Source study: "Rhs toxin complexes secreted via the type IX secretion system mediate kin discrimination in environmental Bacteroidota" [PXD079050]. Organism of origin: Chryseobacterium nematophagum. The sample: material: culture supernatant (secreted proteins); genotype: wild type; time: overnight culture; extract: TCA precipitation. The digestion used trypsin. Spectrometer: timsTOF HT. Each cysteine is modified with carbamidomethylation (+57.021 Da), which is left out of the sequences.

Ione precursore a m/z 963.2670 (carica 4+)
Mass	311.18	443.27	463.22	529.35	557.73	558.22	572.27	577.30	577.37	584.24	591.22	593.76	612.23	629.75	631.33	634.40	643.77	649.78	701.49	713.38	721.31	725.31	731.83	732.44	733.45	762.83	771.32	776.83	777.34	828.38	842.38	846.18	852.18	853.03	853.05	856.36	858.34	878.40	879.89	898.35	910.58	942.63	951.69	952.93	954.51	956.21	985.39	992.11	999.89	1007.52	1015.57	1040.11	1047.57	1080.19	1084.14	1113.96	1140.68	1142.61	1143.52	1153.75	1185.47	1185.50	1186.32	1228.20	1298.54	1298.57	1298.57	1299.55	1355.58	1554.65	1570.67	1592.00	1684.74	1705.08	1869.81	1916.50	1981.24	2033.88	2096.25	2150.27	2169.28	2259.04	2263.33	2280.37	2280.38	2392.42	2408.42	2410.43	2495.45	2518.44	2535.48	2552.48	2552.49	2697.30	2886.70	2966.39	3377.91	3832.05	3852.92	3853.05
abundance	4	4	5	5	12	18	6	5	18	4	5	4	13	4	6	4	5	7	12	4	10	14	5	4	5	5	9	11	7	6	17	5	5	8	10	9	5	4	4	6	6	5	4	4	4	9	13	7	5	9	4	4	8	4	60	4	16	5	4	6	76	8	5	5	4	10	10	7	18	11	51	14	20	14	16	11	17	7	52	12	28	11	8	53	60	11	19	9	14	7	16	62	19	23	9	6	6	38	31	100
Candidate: SEEEHIMEEAIGSQIADYILKPVNPNQILLSLKK
Estimated confidence: confident, 99%
Calculated mass: 3849.0234 Da; Intensity explained: 53%; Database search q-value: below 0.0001; Precursor neutral mass: 3849.039 Da
Peaks accounted for: 701.49 = y6, 942.63 = y8, 1153.75 = y10, 577.37 = y10++, 634.40 = y11++, 732.44 = y13++, 1592.00 = y14, 1705.08 = y15, 853.05 = y15++, 1981.24 = y17, 2096.25 = y18, 1084.14 = y19++, 2280.37 = y20, 1140.68 = y20++, 2408.42 = y21, 2495.45 = y22, 2552.48 = y23, 612.23 = b5, 725.31 = b6, 856.36 = b7, 985.39 = b8, 557.73 = b9++, 1185.47 = b10, 1298.57 = b11, 649.78 = b11++, 1355.58 = b12, 1570.67 = b14, 842.38 = b15++, 1869.81 = b17, 2259.04 = b20, 2697.30 = b24, 1040.11 = y18-NH3++, 2150.27 = y19-NH3, 2263.33 = y20-NH3, 2535.48 = y23-NH3, 584.24 = b10-H2O++, 776.83 = b14-H2O++, 463.22 = internal-IADY